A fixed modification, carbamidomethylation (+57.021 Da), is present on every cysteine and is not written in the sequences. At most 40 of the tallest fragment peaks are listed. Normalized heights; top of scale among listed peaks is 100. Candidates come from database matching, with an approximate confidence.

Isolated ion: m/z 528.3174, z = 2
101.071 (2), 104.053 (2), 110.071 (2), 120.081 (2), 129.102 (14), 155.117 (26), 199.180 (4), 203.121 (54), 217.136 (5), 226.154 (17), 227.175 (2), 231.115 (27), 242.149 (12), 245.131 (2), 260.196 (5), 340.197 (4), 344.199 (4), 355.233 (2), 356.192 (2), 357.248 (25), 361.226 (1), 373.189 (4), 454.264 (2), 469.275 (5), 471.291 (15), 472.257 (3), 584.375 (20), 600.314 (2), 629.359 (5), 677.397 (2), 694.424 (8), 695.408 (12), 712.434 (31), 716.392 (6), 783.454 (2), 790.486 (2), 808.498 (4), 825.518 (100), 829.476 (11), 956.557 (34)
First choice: VMLQINPKL (99%)
PTMs: none; Molecular formula: C48H86N12O12S; Monoisotopic mass: 1054.6209 Da; Intensity explained: 81%; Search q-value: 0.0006
Annotation:
  101.071 Imm-Q
  104.053 Imm-M
  203.121 a2
  217.136 ML-CO internal
  226.154 PK internal
  231.115 b2
  242.149 LQ internal
  245.131 ML internal
  260.196 y2
  340.197 NPK internal
  344.199 b3
  355.233 LQI internal
  356.192 QIN internal
  357.248 y3
  373.189 MLQ internal
  454.264 y4-NH3
  469.275 LQIN internal
  471.291 y4
  472.257 b4
  584.375 y5
  695.408 y6-NH3
  712.434 y6
  808.498 y7-NH3
  825.518 y7
  956.557 y8

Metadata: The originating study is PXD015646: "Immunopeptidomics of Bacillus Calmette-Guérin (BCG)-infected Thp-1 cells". Sample details: organism: Homo sapiens infected with Mycobacterium bovis BCG; strain: THP-1; material: macrophage-like cells (PMA-differentiated); treatment: infection with BCG-GFP; extract: HLA class I-bound peptides (W6/32 immunoprecipitation); fraction: pooled even HPLC fractions. Enzyme field: none; sample not digested. Acquired on Orbitrap Fusion Lumos.